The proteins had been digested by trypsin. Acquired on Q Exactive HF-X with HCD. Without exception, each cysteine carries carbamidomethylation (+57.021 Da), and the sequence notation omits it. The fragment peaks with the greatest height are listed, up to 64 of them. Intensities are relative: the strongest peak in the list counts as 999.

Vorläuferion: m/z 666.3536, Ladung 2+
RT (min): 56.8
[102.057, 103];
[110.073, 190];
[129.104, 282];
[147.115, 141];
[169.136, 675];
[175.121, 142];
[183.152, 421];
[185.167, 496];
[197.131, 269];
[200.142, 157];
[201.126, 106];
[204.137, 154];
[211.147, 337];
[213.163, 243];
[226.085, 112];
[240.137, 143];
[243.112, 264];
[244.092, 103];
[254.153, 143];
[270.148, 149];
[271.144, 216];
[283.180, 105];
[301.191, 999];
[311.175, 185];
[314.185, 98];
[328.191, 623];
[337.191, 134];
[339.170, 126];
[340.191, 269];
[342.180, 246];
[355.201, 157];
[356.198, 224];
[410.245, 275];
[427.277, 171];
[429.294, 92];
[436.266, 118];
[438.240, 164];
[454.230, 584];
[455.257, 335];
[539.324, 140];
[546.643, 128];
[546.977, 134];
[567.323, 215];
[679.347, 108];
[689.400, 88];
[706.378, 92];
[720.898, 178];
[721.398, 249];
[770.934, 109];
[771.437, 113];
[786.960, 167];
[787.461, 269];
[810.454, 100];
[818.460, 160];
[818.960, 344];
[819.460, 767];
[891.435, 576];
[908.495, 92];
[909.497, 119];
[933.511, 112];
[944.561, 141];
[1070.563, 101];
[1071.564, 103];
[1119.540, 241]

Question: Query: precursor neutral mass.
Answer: From (m/z − 1.00728) × 2 we get 1330.693 Da.

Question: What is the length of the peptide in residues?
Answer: A total of 11 residues.

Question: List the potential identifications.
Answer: LVDLPDEFLDR
Confidence in the match: high

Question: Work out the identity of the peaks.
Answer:
102.06	imm E
175.12	y1
185.17	a2
213.16	b2
328.19	b3
679.35	y5
891.44	y7
1119.54	y9
Further peaks fit a co-eluting peptide: VGNALPLENIPVGTVIHNIEM[Oxidation]KPGK [z=4] - y1 147.12, y2 204.14, b3 271.14, y3 301.19, b4 342.18, y7 818.46, b9 908.50